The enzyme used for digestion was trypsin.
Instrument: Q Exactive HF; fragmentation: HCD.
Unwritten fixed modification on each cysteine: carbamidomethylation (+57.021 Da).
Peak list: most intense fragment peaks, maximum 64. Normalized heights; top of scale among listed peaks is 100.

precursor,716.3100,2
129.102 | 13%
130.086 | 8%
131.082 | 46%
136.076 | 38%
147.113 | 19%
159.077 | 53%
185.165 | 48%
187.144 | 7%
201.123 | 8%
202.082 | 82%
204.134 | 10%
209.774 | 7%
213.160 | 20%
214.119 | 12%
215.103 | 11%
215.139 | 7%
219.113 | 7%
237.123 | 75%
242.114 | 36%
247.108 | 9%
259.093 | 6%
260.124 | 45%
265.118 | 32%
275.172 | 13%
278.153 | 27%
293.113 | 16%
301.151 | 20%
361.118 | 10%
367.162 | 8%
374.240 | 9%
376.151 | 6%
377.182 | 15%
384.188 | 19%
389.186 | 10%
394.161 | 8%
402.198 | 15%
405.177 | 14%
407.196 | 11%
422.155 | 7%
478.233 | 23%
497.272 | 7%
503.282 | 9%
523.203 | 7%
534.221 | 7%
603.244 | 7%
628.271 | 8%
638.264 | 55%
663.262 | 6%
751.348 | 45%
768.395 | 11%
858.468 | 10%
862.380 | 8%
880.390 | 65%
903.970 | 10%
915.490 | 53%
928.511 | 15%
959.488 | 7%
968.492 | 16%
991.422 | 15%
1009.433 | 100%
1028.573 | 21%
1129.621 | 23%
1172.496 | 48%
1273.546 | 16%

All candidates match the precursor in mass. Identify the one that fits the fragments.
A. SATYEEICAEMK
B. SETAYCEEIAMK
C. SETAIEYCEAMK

SATYEEICAEMK, choice A. Matches among the b and y ions: 12 for A, 3 for B and 4 for C.

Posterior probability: 99%
Fragment annotation: 129.102 (y1-H2O) | 130.086 (y1-NH3) | 131.082 (a2) | 136.076 (Imm-Y) | 147.113 (y1) | 159.077 (b2) | 237.123 (int(TY-CO)) | 242.114 (b3-H2O) | 247.108 (int(TY-H2O)) | 259.093 (int(EE)) | 260.124 (b3) | 265.118 (int(TY)) | 278.153 (y2) | 293.113 (int(YE)) | 361.118 (int(CAE)) | 376.151 (int(TYE-H2O)) | 389.186 (y3-H2O) | 394.161 (int(TYE)) | 405.177 (b4-H2O) | 407.196 (y3) | 422.155 (int(YEE)) | 478.233 (y4) | 523.203 (int(TYEE)) | 534.221 (b5-H2O) | 628.271 (y10-H2O++) | 638.264 (y5) | 663.262 (b6-H2O) | 751.348 (y6) | 862.380 (y7-H2O) | 880.390 (y7) | 991.422 (y8-H2O) | 1009.433 (y8) | 1172.496 (y9) | 1273.546 (y10)